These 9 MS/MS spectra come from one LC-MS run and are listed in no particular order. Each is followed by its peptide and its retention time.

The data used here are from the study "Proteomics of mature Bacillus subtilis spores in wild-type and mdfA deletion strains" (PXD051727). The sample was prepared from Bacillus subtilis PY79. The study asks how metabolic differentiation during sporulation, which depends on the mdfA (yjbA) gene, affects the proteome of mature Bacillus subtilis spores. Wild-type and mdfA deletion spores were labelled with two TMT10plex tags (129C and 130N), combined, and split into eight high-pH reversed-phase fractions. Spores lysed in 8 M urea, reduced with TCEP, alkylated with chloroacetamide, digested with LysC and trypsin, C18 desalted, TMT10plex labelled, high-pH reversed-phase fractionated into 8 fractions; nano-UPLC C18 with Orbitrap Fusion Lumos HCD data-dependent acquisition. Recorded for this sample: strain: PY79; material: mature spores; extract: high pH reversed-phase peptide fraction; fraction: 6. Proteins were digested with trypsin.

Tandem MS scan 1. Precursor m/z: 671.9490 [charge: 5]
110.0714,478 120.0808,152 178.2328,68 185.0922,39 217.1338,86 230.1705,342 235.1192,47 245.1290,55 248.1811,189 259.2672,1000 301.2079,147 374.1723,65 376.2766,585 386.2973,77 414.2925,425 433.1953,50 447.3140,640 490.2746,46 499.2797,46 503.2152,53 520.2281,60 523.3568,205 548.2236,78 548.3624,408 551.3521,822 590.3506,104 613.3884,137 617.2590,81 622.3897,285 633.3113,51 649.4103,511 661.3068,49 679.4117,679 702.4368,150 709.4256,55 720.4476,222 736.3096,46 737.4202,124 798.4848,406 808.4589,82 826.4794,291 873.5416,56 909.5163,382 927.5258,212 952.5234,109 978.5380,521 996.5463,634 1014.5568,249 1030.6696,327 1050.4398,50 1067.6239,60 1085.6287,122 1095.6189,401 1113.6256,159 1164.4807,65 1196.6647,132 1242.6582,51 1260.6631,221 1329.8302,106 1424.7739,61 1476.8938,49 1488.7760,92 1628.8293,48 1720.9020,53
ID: (tmt)-AIHAGFTSVM(ox)IDASHHPFEENVATTAK(tmt) (confidence 0.99)
Explained peaks:
- 110.0714: imm. H
- 120.0808: imm. F
- 217.1338: PF-28 internal
- 230.1705: tag ion
- 235.1192: HP internal
- 245.1290: PF internal
- 301.2079: b1
- 374.1723: PFE internal
- 376.2766: y1
- 386.2973: a2
- 414.2925: b2
- 433.1953: ASHH internal
- 447.3140: y2
- 503.2152: PFEE internal
- 523.3568: a3
- 548.3624: y3
- 551.3521: b3
- 617.2590: PFEEN internal
- 622.3897: b4
- 649.4103: y4
- 679.4117: b5
- 702.4368: y5-18
- 720.4476: y5
- 798.4848: a6
- 826.4794: b6
- 909.5163: b7-18
- 927.5258: b7
- 996.5463: b8-18
- 1014.5568: b8
- 1085.6287: a9
- 1095.6189: b9-18
- 1113.6256: b9
- 1196.6647: b10-64
- 1242.6582: b10-18
- 1260.6631: b10
- 1424.7739: b12-64
- 1488.7760: b12
- 1628.8293: b14-18
tR = 60.1 min

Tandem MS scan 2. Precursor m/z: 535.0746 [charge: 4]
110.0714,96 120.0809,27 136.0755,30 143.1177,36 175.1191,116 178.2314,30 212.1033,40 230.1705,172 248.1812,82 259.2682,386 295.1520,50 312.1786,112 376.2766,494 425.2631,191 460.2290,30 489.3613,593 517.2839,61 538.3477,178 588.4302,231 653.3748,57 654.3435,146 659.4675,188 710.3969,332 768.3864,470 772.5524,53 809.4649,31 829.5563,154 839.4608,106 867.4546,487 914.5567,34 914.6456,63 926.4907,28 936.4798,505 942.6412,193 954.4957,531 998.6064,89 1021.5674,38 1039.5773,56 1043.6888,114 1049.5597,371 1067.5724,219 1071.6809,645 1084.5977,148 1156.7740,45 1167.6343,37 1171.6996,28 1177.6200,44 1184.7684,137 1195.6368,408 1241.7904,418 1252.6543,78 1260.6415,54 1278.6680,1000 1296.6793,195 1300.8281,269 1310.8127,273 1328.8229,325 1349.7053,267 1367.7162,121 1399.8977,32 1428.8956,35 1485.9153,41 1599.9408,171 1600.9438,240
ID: (tmt)-IEK(tmt)LELGSVGDIIHR (confidence 0.99)
Explained peaks:
- 110.0714: imm. H
- 175.1191: y1
- 230.1705: tag ion
- 295.1520: y2-17
- 312.1786: y2
- 425.2631: y3
- 538.3477: y4
- 653.3748: y5
- 710.3969: y6
- 809.4649: y7
- 829.5563: b3
- 914.6456: a4
- 942.6412: b4
- 1043.6888: a5
- 1071.6809: b5
- 1156.7740: a6
- 1184.7684: b6
- 1195.6368: y11
- 1241.7904: b7
- 1300.8281: a8
- 1310.8127: b8-18
- 1328.8229: b8
- 1599.9408: b11
- 1600.9438: b11 isotope
Probably co-isolated: (tmt)-SAEHNVSLQTALAVIK(tmt) (4+, m/z 535.57): y1 376.2766, y2 489.3613, b3 517.2839, y3 588.4302, b4 654.3435, y4 659.4675, b5 768.3864, y5 772.5524, b6 867.4546, b8 1067.5724, b10 1296.6793, b11 1367.7162, y12 1485.9153
tR = 75.0 min

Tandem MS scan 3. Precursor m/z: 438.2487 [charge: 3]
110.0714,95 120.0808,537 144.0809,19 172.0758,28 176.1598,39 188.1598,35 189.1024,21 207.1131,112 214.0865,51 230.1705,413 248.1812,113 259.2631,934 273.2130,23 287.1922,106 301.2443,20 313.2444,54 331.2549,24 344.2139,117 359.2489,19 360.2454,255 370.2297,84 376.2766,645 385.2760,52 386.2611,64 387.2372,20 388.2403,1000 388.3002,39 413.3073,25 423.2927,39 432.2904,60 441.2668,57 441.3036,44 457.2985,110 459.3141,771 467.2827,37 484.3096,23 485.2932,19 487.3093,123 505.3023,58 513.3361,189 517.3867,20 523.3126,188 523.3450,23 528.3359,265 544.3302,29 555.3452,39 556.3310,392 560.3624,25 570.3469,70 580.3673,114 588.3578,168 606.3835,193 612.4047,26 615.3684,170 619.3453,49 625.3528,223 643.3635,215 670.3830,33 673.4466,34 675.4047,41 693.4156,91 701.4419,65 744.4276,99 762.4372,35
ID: (tmt)-GTPASFM(ox)K(tmt) (confidence 0.99)
Explained peaks:
- 120.0808: imm. F
- 230.1705: tag ion
- 287.1922: b1
- 359.2489: y1-17
- 360.2454: a2
- 370.2297: b2-18
- 376.2766: y1
- 388.2403: b2
- 457.2985: a3
- 459.3141: y2-64
- 467.2827: b3-18
- 485.2932: b3
- 505.3023: y2-18
- 523.3126: y2
- 528.3359: a4
- 556.3310: b4
- 606.3835: y3-64
- 615.3684: a5
- 625.3528: b5-18
- 643.3635: b5
- 670.3830: y3
- 693.4156: y4-64
tR = 37.5 min

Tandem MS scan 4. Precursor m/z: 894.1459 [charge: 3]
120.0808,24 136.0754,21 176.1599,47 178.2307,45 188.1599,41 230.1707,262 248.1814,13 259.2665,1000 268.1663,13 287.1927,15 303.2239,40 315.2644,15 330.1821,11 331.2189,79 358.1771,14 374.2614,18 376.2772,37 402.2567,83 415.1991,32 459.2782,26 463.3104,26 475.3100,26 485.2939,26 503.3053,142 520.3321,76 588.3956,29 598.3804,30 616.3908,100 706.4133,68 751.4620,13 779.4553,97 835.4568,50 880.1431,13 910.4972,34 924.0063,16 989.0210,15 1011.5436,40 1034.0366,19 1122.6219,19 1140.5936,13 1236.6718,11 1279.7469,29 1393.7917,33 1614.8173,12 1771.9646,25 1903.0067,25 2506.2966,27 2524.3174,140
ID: (tmt)-TATIYMTFENSK(tmt)EWGSK(tmt) (confidence 0.99)
Explained peaks:
- 120.0808: imm. F
- 136.0754: imm. Y
- 230.1707: tag ion
- 303.2239: a1
- 331.2189: b1
- 374.2614: a2
- 376.2772: y1
- 402.2567: b2
- 463.3104: y2
- 475.3100: a3
- 485.2939: b3-18
- 503.3053: b3
- 520.3321: y3
- 588.3956: a4
- 598.3804: b4-18
- 616.3908: b4
- 706.4133: y4
- 751.4620: a5
- 779.4553: b5
- 835.4568: y5
- 910.4972: b6
- 1011.5436: b7
- 1140.5936: b8-18
- 1279.7469: y7
- 1393.7917: y8
tR = 77.9 min

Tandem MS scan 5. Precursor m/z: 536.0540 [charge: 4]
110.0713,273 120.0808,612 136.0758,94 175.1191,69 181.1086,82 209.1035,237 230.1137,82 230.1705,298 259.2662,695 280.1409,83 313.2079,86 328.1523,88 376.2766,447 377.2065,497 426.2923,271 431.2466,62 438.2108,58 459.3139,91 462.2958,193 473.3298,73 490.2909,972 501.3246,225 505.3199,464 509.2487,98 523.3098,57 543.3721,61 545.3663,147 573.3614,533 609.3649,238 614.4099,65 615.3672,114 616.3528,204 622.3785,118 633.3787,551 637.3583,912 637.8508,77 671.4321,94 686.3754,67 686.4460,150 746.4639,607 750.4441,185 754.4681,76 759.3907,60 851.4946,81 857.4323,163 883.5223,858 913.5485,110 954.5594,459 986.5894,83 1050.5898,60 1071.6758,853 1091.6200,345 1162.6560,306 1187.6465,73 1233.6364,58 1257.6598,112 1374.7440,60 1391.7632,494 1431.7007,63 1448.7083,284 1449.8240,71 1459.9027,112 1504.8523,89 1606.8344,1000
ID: (tmt)-M(ox)LFITQAHAHLQEK(tmt) (confidence 0.99)
Explained peaks:
- 110.0713: imm. H
- 120.0808: imm. F
- 181.1086: AH-28 internal
- 209.1035: AH internal
- 230.1137: TQ internal
- 230.1705: tag ion
- 280.1409: AHA internal
- 376.2766: y1
- 377.2065: b1
- 426.2923: b2-64
- 438.2108: TQAH internal
- 462.2958: a2
- 490.2909: b2
- 505.3199: y2
- 573.3614: b3-64
- 609.3649: a3
- 615.3672: y3-18
- 616.3528: y3-17
- 633.3787: y3
- 637.3583: b3
- 686.4460: b4-64
- 746.4639: y4
- 750.4441: b4
- 851.4946: b5
- 883.5223: y5
- 954.5594: y6
- 986.5894: b7-64
- 1050.5898: b7
- 1091.6200: y7
- 1162.6560: y8
- 1187.6465: b8
- 1374.7440: y10-17
- 1391.7632: y10
- 1504.8523: y11
Probably co-isolated: (tmt)-TGLIGTM(ox)YM(ox)K(tmt) (3+, m/z 535.63): b3 501.3246, y2 523.3098, b4 614.4099, b5 671.4321, y3 686.3754
tR = 51.1 min

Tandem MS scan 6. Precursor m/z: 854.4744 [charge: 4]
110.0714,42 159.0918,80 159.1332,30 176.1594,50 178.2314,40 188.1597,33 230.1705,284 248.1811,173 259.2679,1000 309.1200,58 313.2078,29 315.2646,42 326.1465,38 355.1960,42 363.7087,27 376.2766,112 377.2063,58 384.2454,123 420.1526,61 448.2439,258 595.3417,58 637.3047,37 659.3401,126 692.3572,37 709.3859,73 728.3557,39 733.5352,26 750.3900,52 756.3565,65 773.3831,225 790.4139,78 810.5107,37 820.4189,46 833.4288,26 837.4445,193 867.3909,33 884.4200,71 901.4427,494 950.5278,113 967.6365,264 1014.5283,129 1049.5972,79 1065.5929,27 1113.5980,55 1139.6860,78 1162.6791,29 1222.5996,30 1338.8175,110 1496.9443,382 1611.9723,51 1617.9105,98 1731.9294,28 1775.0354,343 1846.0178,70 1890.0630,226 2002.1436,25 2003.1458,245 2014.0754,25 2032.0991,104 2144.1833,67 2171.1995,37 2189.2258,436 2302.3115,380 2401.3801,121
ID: (tmt)-M(ox)APNNQLVIWLDYDK(tmt)GDSFK(tmt)K(tmt) (confidence 0.99)
Explained peaks:
- 159.0918: imm. W
- 230.1705: tag ion
- 326.1465: PNN internal
- 376.2766: y1
- 377.2063: b1
- 384.2454: b2-64
- 448.2439: b2
- 595.3417: b4-64
- 659.3401: b4
- 709.3859: b5-64
- 733.5352: y2
- 756.3565: b5-17
- 773.3831: b5
- 837.4445: b6-64
- 884.4200: b6-17
- 901.4427: b6
- 950.5278: b7-64
- 967.6365: y4
- 1014.5283: b7
- 1049.5972: b8-64
- 1113.5980: b8
- 1139.6860: y6
- 1162.6791: b9-64
- 1496.9443: y7
- 1611.9723: y8
- 1775.0354: y9
- 1890.0630: y10
- 2003.1458: y11
- 2171.1995: y12-18
- 2189.2258: y12
- 2302.3115: y13
- 2401.3801: y14
tR = 83.5 min

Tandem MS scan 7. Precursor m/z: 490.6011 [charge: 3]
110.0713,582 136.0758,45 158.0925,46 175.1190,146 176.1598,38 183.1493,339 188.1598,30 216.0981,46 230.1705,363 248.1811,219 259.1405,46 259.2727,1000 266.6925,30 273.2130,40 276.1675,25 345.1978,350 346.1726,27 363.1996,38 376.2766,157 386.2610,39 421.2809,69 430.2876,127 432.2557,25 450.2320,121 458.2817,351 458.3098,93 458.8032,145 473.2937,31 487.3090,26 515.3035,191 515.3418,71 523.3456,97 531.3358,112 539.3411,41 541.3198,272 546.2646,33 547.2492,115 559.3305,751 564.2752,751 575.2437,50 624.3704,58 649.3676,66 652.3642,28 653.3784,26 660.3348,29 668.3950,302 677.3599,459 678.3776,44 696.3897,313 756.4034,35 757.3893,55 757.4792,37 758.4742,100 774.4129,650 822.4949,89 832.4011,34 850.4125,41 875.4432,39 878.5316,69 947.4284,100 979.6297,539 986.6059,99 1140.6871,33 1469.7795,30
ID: (tmt)-DITHPINSSTR (confidence 0.99)
Explained peaks:
- 110.0713: imm. H
- 158.0925: y1-17
- 175.1190: y1
- 230.1705: tag ion
- 259.1405: y2-17
- 276.1675: y2
- 345.1978: b1
- 346.1726: y3-17
- 363.1996: y3
- 430.2876: a2
- 450.2320: y4
- 458.2817: b2
- 531.3358: a3
- 541.3198: b3-18
- 546.2646: y5-18
- 547.2492: y5-17
- 559.3305: b3
- 564.2752: y5
- 660.3348: y6-17
- 668.3950: a4
- 677.3599: y6
- 678.3776: b4-18
- 696.3897: b4
- 756.4034: y7-18
- 757.3893: y7-17
- 774.4129: y7
tR = 27.0 min

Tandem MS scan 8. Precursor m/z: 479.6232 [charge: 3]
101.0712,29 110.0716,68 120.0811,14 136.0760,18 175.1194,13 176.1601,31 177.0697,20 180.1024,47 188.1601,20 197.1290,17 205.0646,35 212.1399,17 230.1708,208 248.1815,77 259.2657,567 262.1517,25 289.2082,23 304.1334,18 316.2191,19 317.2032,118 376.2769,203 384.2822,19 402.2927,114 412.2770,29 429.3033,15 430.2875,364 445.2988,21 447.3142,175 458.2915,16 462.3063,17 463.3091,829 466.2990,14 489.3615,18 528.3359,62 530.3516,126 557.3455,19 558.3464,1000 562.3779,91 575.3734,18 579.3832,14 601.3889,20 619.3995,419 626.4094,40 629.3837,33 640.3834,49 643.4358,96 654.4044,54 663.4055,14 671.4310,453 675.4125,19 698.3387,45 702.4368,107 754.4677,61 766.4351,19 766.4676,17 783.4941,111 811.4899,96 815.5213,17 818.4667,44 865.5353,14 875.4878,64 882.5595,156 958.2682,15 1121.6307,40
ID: (tmt)-SIQLM(ox)GVSK(tmt) (confidence 0.99)
Explained peaks:
- 101.0712: imm. Q
- 177.0697: M(ox)G-28 internal
- 205.0646: M(ox)G internal
- 230.1708: tag ion
- 289.2082: a1
- 304.1334: M(ox)GV internal
- 317.2032: b1
- 376.2769: y1
- 402.2927: a2
- 412.2770: b2-18
- 430.2875: b2
- 445.2988: y2-18
- 458.2915: precursor-64^3+
- 463.3091: y2
- 530.3516: a3
- 558.3464: b3
- 562.3779: y3
- 601.3889: y4-18
- 619.3995: y4
- 643.4358: a4
- 654.4044: b4-17
- 671.4310: b4
- 702.4368: y5-64
- 754.4677: b5-64
- 766.4351: y5
- 811.4899: b6-64
- 815.5213: y6-64
- 818.4667: b5
- 875.4878: b6
tR = 51.2 min

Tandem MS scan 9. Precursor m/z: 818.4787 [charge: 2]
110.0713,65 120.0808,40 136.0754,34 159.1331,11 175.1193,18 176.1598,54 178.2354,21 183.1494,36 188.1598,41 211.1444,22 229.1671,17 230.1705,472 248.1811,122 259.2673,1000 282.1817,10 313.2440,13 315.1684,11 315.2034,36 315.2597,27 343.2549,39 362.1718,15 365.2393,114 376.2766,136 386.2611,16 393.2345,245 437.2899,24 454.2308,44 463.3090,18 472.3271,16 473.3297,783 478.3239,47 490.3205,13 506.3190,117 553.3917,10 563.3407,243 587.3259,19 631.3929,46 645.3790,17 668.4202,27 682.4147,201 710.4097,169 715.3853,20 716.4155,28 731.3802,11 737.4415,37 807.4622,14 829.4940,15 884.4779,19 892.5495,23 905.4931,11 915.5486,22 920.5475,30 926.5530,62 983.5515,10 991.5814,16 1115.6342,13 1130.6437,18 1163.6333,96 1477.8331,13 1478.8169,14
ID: (tmt)-YIGFPLAGDPK(tmt) (confidence 0.99)
Explained peaks:
- 120.0808: imm. F
- 136.0754: imm. Y
- 183.1494: PL-28 internal
- 211.1444: PL internal
- 230.1705: tag ion
- 282.1817: PLA internal
- 365.2393: a1
- 376.2766: y1
- 393.2345: b1
- 454.2308: PLAGD internal
- 473.3297: y2
- 478.3239: a2
- 506.3190: b2
- 563.3407: b3
- 645.3790: y4
- 682.4147: a4
- 710.4097: b4
- 716.4155: y5
- 807.4622: b5
- 829.4940: y6
- 892.5495: a6
- 920.5475: b6
- 926.5530: y7
- 991.5814: b7
- 1130.6437: y9
- 1163.6333: b9
tR = 78.2 min